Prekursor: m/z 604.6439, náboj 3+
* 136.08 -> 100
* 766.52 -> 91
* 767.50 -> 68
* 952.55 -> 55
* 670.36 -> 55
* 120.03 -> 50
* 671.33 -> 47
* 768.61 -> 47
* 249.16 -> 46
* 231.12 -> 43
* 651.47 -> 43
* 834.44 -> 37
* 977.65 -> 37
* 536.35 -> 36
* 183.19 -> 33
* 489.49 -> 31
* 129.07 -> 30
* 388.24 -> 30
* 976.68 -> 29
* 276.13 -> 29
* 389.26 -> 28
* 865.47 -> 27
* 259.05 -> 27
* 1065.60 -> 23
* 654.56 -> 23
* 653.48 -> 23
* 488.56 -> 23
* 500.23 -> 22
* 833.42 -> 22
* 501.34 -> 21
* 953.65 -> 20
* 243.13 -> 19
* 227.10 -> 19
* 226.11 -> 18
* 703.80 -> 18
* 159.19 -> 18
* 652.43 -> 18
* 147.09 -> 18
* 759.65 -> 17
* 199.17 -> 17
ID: EFEVNKLSVDDFLTR
Estimated confidence: 99%
Next best: none in contention
Mods: none | Theoretical neutral mass: 1810.9101 Da | Precursor error: -0.1 ppm | Backbone bonds with an ion: 9 of 14 | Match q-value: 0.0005 | Taxon: Toxoplasma gondii | Precursor neutral mass: 1810.910 Da | Residues whose order the peaks leave open: E1-V4, N5-K6, T14-R15
Fragment ions:
766.52	y6
952.55	y8
120.03	immonium F
249.16	a2
651.47	y5
536.35	y4
388.24	b3-18
276.13	y2
389.26	y3
865.47	y7
1065.60	y9
654.56	y11^2
833.42	y14-17^2 or y14-18^2
953.65	y8 13C
652.43	y5 13C

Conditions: The sample originates from Toxoplasma gondii. Proteolysis: trypsin. Instrument | Orbitrap Eclipse. Fragment masses are of low resolution, good to about 0.5 m/z.